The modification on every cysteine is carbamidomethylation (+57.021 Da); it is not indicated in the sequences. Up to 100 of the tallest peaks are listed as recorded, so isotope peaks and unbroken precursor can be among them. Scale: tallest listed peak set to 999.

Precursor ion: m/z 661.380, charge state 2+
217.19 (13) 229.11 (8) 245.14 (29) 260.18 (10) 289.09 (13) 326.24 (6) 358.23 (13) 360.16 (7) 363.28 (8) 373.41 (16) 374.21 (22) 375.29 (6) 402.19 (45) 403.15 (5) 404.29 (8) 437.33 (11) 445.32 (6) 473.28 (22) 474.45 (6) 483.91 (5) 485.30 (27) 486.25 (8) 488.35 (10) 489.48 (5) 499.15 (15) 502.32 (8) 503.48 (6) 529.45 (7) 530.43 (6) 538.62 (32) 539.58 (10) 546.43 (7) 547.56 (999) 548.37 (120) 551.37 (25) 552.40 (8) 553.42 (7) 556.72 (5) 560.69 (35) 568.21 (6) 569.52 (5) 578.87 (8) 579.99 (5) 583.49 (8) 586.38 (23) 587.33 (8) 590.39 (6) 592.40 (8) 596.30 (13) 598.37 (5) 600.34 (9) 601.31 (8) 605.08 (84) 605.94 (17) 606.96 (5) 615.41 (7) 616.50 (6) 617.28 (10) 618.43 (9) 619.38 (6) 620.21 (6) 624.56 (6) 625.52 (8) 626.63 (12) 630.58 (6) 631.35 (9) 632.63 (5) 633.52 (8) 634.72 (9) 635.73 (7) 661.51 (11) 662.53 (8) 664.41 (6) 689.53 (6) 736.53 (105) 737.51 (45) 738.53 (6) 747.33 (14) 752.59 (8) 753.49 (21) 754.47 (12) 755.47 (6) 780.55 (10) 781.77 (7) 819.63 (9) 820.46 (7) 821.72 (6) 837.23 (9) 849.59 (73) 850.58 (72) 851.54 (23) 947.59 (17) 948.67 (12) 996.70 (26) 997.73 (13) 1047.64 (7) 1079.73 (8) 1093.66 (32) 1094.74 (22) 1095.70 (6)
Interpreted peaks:
| m/z | ion |
|---|---|
| 473.28 | b(4) |
| 474.45 | b(4) M+1 |
| 485.30 | y(4)-NH3 |
| 486.25 | y(4)-NH3 M+1 |
| 547.56 | y(9)++ |
| 586.38 | b(5) |
| 587.33 | b(5) M+1 |
| 605.08 | y(10)++ |
| 736.53 | y(6) |
| 737.51 | y(6) M+1 |
| 849.59 | y(7) |
| 996.70 | y(8) |
| 997.73 | y(8) M+1 |
| 1093.66 | y(9) |
| 1094.74 | y(9) M+1 |
Top candidate: IDPFISFNLKK, 0.99
Modified residues: none
Calculated mass: 1320.7442 Da
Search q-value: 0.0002
Organism: Saccharomyces cerevisiae
Order taken from the database: S6-K11

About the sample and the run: Sample species: Saccharomyces cerevisiae. Experimental condition: material: cells; treatment: DSSO crosslinking 2.5 mM; extract: GFP-Trap pull-down. The proteins underwent trypsin digestion. Tandem mass spectra were obtained on LTQ Orbitrap Velos by means of CID fragmentation. The fragment scans are low resolution (about ±0.5 m/z).